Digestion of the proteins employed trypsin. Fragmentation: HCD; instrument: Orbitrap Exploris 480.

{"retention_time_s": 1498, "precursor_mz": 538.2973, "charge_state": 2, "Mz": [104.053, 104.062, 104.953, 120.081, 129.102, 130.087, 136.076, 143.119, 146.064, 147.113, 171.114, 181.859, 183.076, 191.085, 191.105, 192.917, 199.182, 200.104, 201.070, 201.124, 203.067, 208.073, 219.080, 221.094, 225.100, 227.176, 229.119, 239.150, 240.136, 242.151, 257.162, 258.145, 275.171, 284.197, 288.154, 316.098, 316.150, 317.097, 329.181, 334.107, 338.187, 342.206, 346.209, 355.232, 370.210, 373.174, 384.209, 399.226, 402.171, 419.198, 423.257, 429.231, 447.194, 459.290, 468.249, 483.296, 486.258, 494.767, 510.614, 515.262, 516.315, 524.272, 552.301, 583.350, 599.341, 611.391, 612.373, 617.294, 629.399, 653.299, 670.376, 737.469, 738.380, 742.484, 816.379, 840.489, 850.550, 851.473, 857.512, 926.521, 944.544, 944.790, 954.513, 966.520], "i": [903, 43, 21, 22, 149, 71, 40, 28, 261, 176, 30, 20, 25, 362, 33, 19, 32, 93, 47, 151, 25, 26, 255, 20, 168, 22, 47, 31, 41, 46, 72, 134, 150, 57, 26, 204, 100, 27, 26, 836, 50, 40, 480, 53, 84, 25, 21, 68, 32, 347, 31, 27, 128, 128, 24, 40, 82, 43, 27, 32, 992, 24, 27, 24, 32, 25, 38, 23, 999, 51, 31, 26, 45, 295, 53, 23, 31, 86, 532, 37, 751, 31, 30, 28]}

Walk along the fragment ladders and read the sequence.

The uncharged mass of the precursor at m/z 538.2973 (2+) is 1074.580 Da.

Take water plus a proton (19.018) as the start and read the y series from the C-terminus:
y1 147.113: +128.095 = K
y2 275.171: +128.058 = Q
y3 346.209: +71.038 = A
y4 459.290: +113.081 = L/I
y5 516.315: +57.025 = G
y6 629.399: +113.084 = L/I
y7 742.484: +113.085 = L/I
y8 857.512: +115.028 = D
y9 944.544: +87.032 = S
From the last y ion up to MH+: 131.04 = M

b-ion series, N-terminus onward, starting at 1.007 (a proton):
b2 219.080: +218.073 = a mass that would fit A + M(+15.99), or M + S
b3 334.107: +115.027 = D
b4 447.194: +113.087 = L/I
b6 617.294: +170.100 = a mass that would fit A + V, or G + L/I

The matching peptide is MSDIIGIAQK; 1074.574 Da is its calculated mass. The masses do not tell L from I, so that choice is not read from the ladders.

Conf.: 0.99
Peak identities: {"y1": 147.11, "y2": 275.17, "y3": 346.21, "y4": 459.29, "y5": 516.32, "y6": 629.40, "y7": 742.48, "y8": 857.51, "y9": 944.54, "b2": 219.08, "b3": 334.11, "b4": 447.19, "b6": 617.29, "y1-H2O": 129.10, "y1-NH3": 130.09, "y2-H2O": 257.16, "y2-NH3": 258.15, "y3-NH3": 329.18, "y6-NH3": 612.37, "y8-NH3": 840.49, "b2-H2O": 201.07, "b3-H2O": 316.10, "a2": 191.09, "a4": 419.20, "internal-IG-CO": 143.12, "internal-IG": 171.11, "internal-II-CO": 199.18, "internal-AQ": 200.10, "internal-DI-CO": 201.12, "internal-SD": 203.07, "internal-II": 227.18, "internal-DI": 229.12, "internal-GIA": 242.15, "internal-IIG": 284.20, "internal-SDI": 316.15, "internal-IGIA": 355.23, "internal-GIAQ": 370.21, "internal-DIIG": 399.23, "M immonium": 104.05}